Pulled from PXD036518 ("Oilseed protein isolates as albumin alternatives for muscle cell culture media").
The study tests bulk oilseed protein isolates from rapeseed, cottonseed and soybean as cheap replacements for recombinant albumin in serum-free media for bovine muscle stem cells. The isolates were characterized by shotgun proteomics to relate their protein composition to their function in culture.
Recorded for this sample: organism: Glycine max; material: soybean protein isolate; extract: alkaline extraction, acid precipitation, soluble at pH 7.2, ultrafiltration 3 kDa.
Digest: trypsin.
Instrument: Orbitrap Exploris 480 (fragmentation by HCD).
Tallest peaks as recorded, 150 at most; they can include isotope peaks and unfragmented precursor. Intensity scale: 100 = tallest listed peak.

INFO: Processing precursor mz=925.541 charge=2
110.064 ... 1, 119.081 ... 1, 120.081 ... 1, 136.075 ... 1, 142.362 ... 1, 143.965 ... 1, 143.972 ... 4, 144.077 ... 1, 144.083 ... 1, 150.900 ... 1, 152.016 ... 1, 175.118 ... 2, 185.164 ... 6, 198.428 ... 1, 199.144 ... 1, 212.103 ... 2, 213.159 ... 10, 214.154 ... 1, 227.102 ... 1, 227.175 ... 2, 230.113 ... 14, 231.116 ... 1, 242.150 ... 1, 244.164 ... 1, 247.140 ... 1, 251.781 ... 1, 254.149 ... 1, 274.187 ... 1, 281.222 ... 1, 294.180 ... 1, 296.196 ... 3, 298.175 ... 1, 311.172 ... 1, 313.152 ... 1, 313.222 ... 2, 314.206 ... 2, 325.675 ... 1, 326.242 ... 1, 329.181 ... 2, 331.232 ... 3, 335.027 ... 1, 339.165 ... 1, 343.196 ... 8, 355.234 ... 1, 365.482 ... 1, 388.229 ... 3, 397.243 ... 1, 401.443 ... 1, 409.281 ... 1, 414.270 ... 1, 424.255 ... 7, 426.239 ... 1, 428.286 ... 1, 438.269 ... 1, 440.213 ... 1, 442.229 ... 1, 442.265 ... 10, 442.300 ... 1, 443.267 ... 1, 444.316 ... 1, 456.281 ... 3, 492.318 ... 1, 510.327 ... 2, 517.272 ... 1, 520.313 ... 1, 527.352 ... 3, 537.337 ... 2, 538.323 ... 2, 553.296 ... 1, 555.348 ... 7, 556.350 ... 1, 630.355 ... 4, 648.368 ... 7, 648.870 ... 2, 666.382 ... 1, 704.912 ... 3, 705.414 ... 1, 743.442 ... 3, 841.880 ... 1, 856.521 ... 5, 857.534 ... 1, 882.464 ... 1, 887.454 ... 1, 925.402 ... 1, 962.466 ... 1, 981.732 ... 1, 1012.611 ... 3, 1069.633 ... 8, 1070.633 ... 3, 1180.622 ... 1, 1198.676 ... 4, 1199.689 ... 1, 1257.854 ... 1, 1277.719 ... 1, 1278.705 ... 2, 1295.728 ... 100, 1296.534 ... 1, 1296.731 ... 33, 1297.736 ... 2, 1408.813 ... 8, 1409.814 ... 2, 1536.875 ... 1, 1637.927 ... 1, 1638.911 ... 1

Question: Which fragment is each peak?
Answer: 175.118 = y1 +R | 274.187 = y2 +V | 388.229 = y3 +N | 517.272 = y4 +E | 630.355 = y5 +L | 743.442 = y6 +L | 856.521 = y7 +L | 1012.611 = y9 +GV | 1069.633 = y10 +G | 1198.676 = y11 +E | 1295.728 = y12 +P | 648.368 = y12(2+) | 1408.813 = y13 +L | 704.912 = y13(2+) | 1536.875 = y14 +Q | 1637.927 = y15 +T | 213.159 = b2 +LV | 314.206 = b3 +T | 442.265 = b4 +Q | 555.348 = b5 +L | 1277.719 = y12-H2O | 1278.705 = y12-NH3 | 296.196 = b3-H2O | 424.255 = b4-H2O | 537.337 = b5-H2O | 538.323 = b5-NH3 | 185.164 = a2 | 414.270 = a4 | 527.352 = a5 | 212.103 = int. TQ-H2O | 214.154 = int. QL-CO | 227.102 = int. PE | 227.175 = int. LL | 230.113 = int. TQ | 242.150 = int. QL | 311.172 = int. VTQ-H2O | 326.242 = int. VLL | 329.181 = int. VTQ | 343.196 = int. TQL | 440.213 = int. PEGGV | 553.296 = int. PEGGVL | 231.116 = int. TQ+i | 443.267 = b4+i | 556.350 = b5+i | 648.870 = y12(2+)+i | 705.414 = y13(2+)+i | 1070.633 = y10+i | 1199.689 = y11+i | 1296.731 = y12+i | 1297.736 = y12+2i | 1409.814 = y13+i

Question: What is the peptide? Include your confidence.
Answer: LVTQLPEGGVLLLENVR
ID confidence: very high